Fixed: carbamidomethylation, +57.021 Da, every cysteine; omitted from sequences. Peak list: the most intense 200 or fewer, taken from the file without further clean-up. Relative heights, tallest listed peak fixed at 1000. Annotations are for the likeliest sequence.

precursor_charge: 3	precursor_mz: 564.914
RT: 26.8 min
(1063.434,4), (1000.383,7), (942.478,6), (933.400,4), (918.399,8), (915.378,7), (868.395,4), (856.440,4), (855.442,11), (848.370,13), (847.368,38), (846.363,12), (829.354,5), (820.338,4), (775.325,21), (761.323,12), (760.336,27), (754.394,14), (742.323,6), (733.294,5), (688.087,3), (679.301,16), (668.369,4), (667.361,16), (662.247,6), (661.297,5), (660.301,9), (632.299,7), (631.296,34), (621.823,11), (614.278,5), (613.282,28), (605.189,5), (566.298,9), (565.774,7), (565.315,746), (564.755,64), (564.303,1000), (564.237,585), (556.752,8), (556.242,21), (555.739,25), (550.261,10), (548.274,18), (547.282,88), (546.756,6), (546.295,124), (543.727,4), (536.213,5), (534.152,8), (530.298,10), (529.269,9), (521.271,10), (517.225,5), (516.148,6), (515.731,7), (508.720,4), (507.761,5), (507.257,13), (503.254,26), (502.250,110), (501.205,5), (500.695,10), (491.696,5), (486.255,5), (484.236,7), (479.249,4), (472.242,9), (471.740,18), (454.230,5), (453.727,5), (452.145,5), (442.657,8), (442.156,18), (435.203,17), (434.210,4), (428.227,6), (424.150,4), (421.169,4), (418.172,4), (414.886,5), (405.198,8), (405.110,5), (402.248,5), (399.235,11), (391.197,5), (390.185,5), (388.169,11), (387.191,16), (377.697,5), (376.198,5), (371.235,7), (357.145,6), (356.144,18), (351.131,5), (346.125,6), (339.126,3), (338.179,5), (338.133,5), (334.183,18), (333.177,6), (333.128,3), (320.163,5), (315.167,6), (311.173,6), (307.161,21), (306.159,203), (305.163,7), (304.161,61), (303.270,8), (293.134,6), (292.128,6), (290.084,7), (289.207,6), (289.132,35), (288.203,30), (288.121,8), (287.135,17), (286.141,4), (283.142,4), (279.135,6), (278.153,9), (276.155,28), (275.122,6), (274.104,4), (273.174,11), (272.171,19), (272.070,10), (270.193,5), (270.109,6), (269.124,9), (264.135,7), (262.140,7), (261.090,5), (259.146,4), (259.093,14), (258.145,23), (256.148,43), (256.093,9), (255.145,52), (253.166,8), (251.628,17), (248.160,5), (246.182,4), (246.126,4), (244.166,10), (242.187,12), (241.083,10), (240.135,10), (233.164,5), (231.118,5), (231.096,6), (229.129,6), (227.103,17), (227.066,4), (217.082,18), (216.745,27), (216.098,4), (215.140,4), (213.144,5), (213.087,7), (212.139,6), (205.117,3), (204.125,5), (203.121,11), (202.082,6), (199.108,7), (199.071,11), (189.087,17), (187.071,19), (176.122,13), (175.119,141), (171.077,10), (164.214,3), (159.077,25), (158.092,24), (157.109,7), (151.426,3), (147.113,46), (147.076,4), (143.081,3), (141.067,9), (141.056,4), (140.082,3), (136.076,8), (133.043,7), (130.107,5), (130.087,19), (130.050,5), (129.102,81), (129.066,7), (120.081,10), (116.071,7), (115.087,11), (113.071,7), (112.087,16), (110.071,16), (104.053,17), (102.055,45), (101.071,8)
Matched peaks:
y4 502.250
y1-H2O 129.102
y1 147.113
E immonium 102.055
y7 847.368
y5 631.296
y2 276.155
y5-H2O 613.282
y6 760.336
y4 iso1 503.254
y2-H2O 258.145
b6 775.325
y1-NH3 130.087
internal EEP 356.144
y4++ 251.628
y3-H2O 387.191
y7 iso1 848.370
b2 242.187
b7 846.363
b6++ 388.169
internal DAS-H2O 256.093
b5 660.301
internal ASE 288.121
y3 405.198
internal ECED 534.152
y8 918.399
b8-H2O 915.378
y5 iso1 632.299
y4-H2O 484.236
C(cam) immonium 133.043
internal ASE-H2O 270.109
y6-H2O 742.323
internal EEP iso1 357.145
internal SEE 346.125
internal EEP-H2O 338.133
internal CED 405.110
y1-H2O iso1 130.107
internal DAS 274.104
b8 933.400
y2-H2O iso1 259.146
internal KEC 418.172
Best hit: LKECEDASEEPEEK
Certainty: high
Mods: only the fixed ones
Chemical formula: C68H109N17O31S
Matched intensity: 15%
Bond coverage: 10 of 13
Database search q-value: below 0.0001
Source protein: Large neutral amino acids transporter small subunit 4 (SLC43A2, Q8N370)
Taxon: Homo sapiens
Measured neutral mass: 1691.720 Da

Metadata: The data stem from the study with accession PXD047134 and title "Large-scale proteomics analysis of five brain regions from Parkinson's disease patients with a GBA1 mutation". Material from Homo sapiens was analysed. Experimental condition: material: brain tissue; clinical group: idiopathic Parkinson's disease. The digesting enzyme was trypsin. For these measurements the instrument was Q Exactive HF and fragmentation was done by HCD.